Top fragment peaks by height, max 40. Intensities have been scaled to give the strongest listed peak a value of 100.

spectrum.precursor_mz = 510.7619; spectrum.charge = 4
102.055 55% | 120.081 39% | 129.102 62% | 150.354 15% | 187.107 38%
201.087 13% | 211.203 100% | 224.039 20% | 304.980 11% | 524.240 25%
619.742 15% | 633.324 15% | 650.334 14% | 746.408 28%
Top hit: AEHVSVEDVNTIIKDNEK (confidence 0.60)
Measured neutral mass: 2039.018 Da
Identified fragments:
102.055: E immonium
129.102: y1-H2O
201.087: b2
524.240: b5
633.324: y5
746.408: y6

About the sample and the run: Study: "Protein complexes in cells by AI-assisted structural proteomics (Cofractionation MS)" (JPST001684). Biological source: Bacillus subtilis subsp. subtilis str. 168. Recorded for this sample: strain: 168. Enzyme used for proteolysis: trypsin. Data were collected on Q Exactive.